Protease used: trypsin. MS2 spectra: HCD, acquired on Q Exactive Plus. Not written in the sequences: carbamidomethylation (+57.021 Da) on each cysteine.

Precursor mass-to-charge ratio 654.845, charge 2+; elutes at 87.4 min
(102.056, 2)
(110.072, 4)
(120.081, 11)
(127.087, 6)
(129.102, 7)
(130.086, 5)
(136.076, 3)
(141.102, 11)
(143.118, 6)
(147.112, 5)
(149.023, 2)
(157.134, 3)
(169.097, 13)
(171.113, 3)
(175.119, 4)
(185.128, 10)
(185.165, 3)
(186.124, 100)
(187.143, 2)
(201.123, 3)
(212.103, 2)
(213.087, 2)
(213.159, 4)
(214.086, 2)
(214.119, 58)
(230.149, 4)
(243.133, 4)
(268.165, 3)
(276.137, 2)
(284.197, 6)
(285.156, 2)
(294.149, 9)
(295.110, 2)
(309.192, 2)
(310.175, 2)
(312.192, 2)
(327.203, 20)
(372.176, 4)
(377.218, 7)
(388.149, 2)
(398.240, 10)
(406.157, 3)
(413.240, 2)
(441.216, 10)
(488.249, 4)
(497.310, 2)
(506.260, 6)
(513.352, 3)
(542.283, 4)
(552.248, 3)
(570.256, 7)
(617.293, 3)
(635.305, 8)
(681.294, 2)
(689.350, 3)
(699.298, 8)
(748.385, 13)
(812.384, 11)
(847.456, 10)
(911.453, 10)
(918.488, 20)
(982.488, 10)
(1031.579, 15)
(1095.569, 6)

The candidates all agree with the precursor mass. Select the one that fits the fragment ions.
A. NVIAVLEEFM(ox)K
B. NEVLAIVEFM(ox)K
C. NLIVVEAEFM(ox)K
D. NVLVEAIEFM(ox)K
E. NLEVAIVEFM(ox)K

Choice A, NVIAVLEEFM(ox)K. The matched b and y ions number 13 for A, 4 for B, 4 for C, 8 for D and 4 for E.

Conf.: 99%
Explained peaks: 186.124 a2+; 214.119 b2+; 327.203 b3+; 918.488 y8-CH4SO+; 1031.579 y9-CH4SO+; 748.385 y6-CH4SO+; 120.081 imm. F; 812.384 y6+; 441.216 y3+; 847.456 y7-CH4SO+; 911.453 y7+; 185.128 int. IA; 982.488 y8+; 398.240 b4+; 294.149 y2+; 699.298 y5+; 635.305 y5-CH4SO+; 129.102 y1-H2O+; 377.218 y3-CH4SO+; 570.256 y4+; 284.197 int. VIA; 1095.569 y9+; 506.260 y4-CH4SO+; 143.118 int. AV-CO; 147.112 y1+; 130.086 y1-NH3+; 230.149 y2-CH4SO+; 243.133 int. LE; 372.176 int. LEE; 213.159 int. VI; 406.157 int. EEF; 171.113 int. AV; 185.165 int. VI-CO; 552.248 y4-H2O+; 157.134 int. IA-CO; 295.110 int. FM(ox); 309.192 b3-H2O+; 681.294 y5-H2O+; 388.149 int. EEF-H2O; 102.056 imm. E; 310.175 b3-NH3+; 413.240 int. AVLE; 276.137 y2-H2O+; 497.310 b5+